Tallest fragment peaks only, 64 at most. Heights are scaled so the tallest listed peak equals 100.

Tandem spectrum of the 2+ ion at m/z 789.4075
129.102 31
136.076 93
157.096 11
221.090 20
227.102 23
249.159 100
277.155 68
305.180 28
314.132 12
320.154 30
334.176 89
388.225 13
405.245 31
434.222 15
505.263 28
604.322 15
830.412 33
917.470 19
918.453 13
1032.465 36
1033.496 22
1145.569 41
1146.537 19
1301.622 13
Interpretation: IYGVLDSPEVAETGK
ID confidence: 99%
Calculated mass: 1576.7985 Da
Precursor mass error: +1.3 ppm
Backbone bonds with an ion: 10 of 14
Protein: ABC transporter, ATP-binding/permease protein (SP_1357, A0A0H2UQN6)
Protein's organism: Streptococcus pneumoniae
Neutral mass: 1576.800 Da
Residues whose order the peaks leave open: I1-Y2, P8-E9, T13-K15
Identified fragments: y1-18 at 129.10, imm(Y) at 136.08, internal GV at 157.10, internal YG at 221.09, internal PE at 227.10, a2 at 249.16, b2 at 277.16, y3 at 305.18, internal SPE at 314.13, b3 at 334.18, y4 at 434.22, y5 at 505.26, y6 at 604.32, y8 at 830.41, y9 at 917.47, y10 at 1032.47, y11 at 1145.57

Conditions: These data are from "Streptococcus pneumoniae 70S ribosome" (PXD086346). organism=Streptococcus pneumoniae TIGR4. The sample: strain: TIGR4; material: purified 70S ribosome; genotype: wild type; extract: in-gel trypsin digest, three gel slices. Peptides were produced with trypsin as the protease. The data come from Q Exactive HF.